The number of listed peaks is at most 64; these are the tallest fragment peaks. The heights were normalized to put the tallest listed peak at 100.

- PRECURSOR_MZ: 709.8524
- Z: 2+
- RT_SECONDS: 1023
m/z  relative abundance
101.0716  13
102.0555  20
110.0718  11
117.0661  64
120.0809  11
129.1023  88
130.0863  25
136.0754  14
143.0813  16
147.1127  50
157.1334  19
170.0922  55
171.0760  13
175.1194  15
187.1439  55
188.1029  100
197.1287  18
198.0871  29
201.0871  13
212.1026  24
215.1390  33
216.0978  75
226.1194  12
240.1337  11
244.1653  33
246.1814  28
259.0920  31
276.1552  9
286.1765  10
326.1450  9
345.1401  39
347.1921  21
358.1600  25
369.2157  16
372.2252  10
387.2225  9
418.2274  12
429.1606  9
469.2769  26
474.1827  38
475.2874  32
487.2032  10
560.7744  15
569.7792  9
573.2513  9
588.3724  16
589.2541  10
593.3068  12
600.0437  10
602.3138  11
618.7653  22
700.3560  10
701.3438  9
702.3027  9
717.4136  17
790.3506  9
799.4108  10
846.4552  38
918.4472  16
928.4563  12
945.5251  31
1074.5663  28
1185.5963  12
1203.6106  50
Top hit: [+57.0215]-SAEEVEEIKAEK
Confidence: 70%
Competing matches: -
Observed mass: 1417.690 Da
Peak labels: 188.1029 (a2); 129.1023 (y1-H2O); 216.0978 (b2); 117.0661 (a1); 147.1127 (y1); 1203.6106 (y10); 345.1401 (b3); 474.1827 (b4); 846.4552 (y7); 475.2874 (y4); 259.0920 (internal-EE); 945.5251 (y8); 198.0871 (b2-H2O); 1074.5663 (y9); 130.0863 (y1-NH3); 358.1600 (internal-EEV); 347.1921 (y3); 102.0555 (immonium E); 717.4136 (y6); 588.3724 (y5); 201.0871 (internal-AE); 1185.5963 (y10-H2O); 593.3068 (y10-H2O^2+); 602.3138 (y10^2+); 487.2032 (internal-EEVE); 573.2513 (b5); 701.3438 (precursor-NH3^2+); 276.1552 (y2)

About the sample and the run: The biological material was derived from Homo sapiens. Experimental condition: strain: HEK293T; material: cells; treatment: paclitaxel (mitotic arrest); time: mitosis; medium: DMEM with 10% fetal bovine serum; extract: anti-FLAG immunoprecipitation, in-gel digest. Proteins were cut into peptides with trypsin. Precursors were fragmented using HCD; instrument: Q Exactive HF.